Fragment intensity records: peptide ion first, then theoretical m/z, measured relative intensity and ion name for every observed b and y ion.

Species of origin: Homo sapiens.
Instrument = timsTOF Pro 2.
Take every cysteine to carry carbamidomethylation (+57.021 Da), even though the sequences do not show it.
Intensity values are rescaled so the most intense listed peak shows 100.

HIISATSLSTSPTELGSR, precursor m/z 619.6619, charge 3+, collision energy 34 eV
* x=251.150 y=52 "b2"
* x=364.234 y=63 "b3"
* x=380.203 y=66 "y7^2"
* x=432.257 y=56 "y4"
* x=451.266 y=38 "b4"
* x=522.303 y=87 "b5"
* x=561.299 y=42 "y5"
* x=623.351 y=47 "b6"
* x=648.843 y=39 "b13^2"
* x=662.347 y=31 "y6"
* x=710.383 y=24 "b7"
* x=759.400 y=100 "y7"
* x=823.467 y=53 "b8"
* x=846.432 y=46 "y8"
* x=910.499 y=23 "b9"
* x=947.479 y=29 "y9"
* x=1034.511 y=25 "y10"

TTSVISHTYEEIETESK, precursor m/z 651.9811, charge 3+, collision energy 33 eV
* x=464.235 y=39 "y4"
* x=560.269 y=53 "b10^2"
* x=593.278 y=32 "y5"
* x=706.362 y=35 "y6"
* x=726.828 y=43 "y12^2"
* x=783.370 y=60 "y13^2"
* x=832.904 y=100 "y14^2"
* x=835.404 y=27 "y7"
* x=876.420 y=33 "y15^2"
* x=964.447 y=20 "y8"

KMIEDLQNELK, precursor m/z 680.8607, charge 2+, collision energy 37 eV
* x=373.227 y=100 "b3"
* x=617.296 y=69 "b5"
* x=631.341 y=69 "y5"
* x=744.425 y=88 "y6"
* x=859.452 y=42 "y7"
* x=988.495 y=51 "y8"

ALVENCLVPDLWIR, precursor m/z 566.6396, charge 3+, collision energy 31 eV
* x=527.282 y=100 "b5"
* x=702.393 y=68 "y5"
* x=799.446 y=81 "y6"
* x=800.397 y=56 "b7"
* x=898.515 y=56 "y7"
* x=1111.545 y=70 "b10"

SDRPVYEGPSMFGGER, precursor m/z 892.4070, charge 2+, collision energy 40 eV
* x=359.167 y=100 "b3"
* x=418.204 y=83 "y4"
* x=847.394 y=39 "b7"
* x=880.398 y=13 "y8"
* x=904.416 y=57 "b8"
* x=937.420 y=41 "y9"

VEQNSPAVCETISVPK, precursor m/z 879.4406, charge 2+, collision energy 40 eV
* x=244.166 y=100 "y2"
* x=357.177 y=58 "b3"
* x=471.220 y=65 "b4"
* x=558.252 y=67 "b5"
* x=933.471 y=39 "y8"
* x=985.441 y=53 "b9"
* x=1032.539 y=38 "y9"
* x=1200.629 y=18 "y11"
* x=1287.661 y=4 "y12"

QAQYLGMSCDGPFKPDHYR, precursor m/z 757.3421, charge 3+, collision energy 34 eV
* x=200.103 y=58 "b2"
* x=328.162 y=100 "b3"
* x=475.241 y=90 "y3"
* x=491.225 y=30 "b4"
* x=558.783 y=33 "y9^2"
* x=604.309 y=40 "b5"
* x=687.321 y=34 "y5"
* x=739.828 y=49 "y12^2"
* x=792.371 y=15 "b7"
* x=805.348 y=72 "y13^2"
* x=833.859 y=47 "y14^2"
* x=890.401 y=23 "y15^2"
* x=962.484 y=7 "y7"
* x=971.932 y=61 "y16^2"
* x=1035.962 y=31 "y17^2"
* x=1039.434 y=65 "b9"
* x=1116.558 y=32 "y9"
* x=1154.460 y=34 "b10"
* x=1391.616 y=22 "y11"

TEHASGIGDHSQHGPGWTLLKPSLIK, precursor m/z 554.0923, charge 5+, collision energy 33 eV
* x=260.197 y=21 "y2"
* x=368.156 y=60 "b3"
* x=439.194 y=32 "b4"
* x=460.313 y=18 "y4"
* x=526.226 y=14 "b5"
* x=557.366 y=100 "y5"
* x=583.247 y=17 "b6"
* x=610.768 y=38 "b12^2"
* x=676.919 y=25 "y12^2"
* x=679.298 y=32 "b13^2"
* x=685.461 y=12 "y6"
* x=696.331 y=15 "b7"
* x=784.845 y=28 "b16^2"
* x=798.545 y=15 "y7"
* x=881.504 y=9 "y16^2"
* x=911.629 y=14 "y8"
* x=1255.777 y=16 "y11"
* x=1357.588 y=10 "b13"

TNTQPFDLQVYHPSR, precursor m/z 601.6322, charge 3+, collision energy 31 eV
* x=216.098 y=85 "b2"
* x=317.146 y=21 "b3"
* x=359.204 y=83 "y3"
* x=445.204 y=30 "b4"
* x=496.263 y=40 "y4"
* x=500.272 y=40 "y8^2"
* x=557.786 y=47 "y9^2"
* x=631.320 y=46 "y10^2"
* x=659.326 y=40 "y5"
* x=679.846 y=100 "y11^2"
* x=743.875 y=39 "y12^2"
* x=758.394 y=23 "y6"
* x=794.399 y=27 "y13^2"
* x=851.421 y=12 "y14^2"
* x=886.453 y=18 "y7"
* x=999.537 y=16 "y8"
* x=1045.495 y=24 "b9"
* x=1114.564 y=11 "y9"
* x=1261.632 y=25 "y10"

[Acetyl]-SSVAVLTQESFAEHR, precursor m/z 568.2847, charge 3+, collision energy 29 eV
* x=312.178 y=35 "y2"
* x=316.150 y=43 "b3"
* x=387.187 y=46 "b4"
* x=512.258 y=19 "y4"
* x=552.757 y=42 "y9^2"
* x=599.340 y=32 "b6"
* x=609.299 y=33 "y10^2"
* x=658.833 y=100 "y11^2"
* x=659.326 y=22 "y5"
* x=694.352 y=52 "y12^2"
* x=743.886 y=40 "y13^2"
* x=746.358 y=31 "y6"
* x=875.401 y=8 "y7"
* x=1003.459 y=11 "y8"
* x=1104.507 y=30 "y9"
* x=1217.591 y=16 "y10"

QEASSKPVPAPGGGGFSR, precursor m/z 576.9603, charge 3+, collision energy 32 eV
* x=262.151 y=33 "y2"
* x=367.683 y=100 "y8^2"
* x=451.728 y=45 "y10^2"
* x=466.241 y=45 "y4"
* x=503.210 y=35 "b5"
* x=523.262 y=38 "y5"
* x=613.836 y=39 "y13^2"
* x=631.305 y=20 "b6"
* x=637.305 y=52 "y7"
* x=657.352 y=53 "y14^2"
* x=734.358 y=62 "y8"
* x=734.365 y=37 "b16^2"
* x=736.386 y=57 "y16^2"
* x=800.908 y=52 "y17^2"
* x=805.395 y=36 "y9"
* x=827.426 y=44 "b8"
* x=902.448 y=48 "y10"
* x=924.479 y=37 "b9"
* x=1098.569 y=21 "y12"

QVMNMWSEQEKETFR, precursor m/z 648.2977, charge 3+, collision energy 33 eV
* x=359.175 y=48 "b3"
* x=552.278 y=54 "y4"
* x=604.258 y=27 "b5"
* x=670.318 y=38 "y10^2"
* x=680.373 y=52 "y5"
* x=792.859 y=41 "y12^2"
* x=858.379 y=100 "y13^2"
* x=937.474 y=44 "y7"
* x=1153.548 y=35 "y9"

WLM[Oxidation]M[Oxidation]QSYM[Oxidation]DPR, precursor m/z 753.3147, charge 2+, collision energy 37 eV
* x=272.172 y=81 "y2"
* x=387.199 y=66 "y3"
* x=447.206 y=100 "b3"
* x=534.234 y=57 "y4"
* x=697.297 y=62 "y5"
* x=722.300 y=54 "b5"
* x=784.329 y=44 "y6"
* x=912.388 y=23 "y7"
* x=1059.423 y=16 "y8"
* x=1206.459 y=35 "y9"
* x=1234.458 y=30 "b9"

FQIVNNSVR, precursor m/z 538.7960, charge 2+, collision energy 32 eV
* x=276.134 y=22 "b2"
* x=361.219 y=18 "y3"
* x=389.218 y=28 "b3"
* x=475.262 y=34 "y4"
* x=589.305 y=29 "y5"
* x=602.330 y=26 "b5"
* x=688.374 y=95 "y6"
* x=801.458 y=100 "y7"
* x=803.405 y=17 "b7"
* x=929.516 y=36 "y8"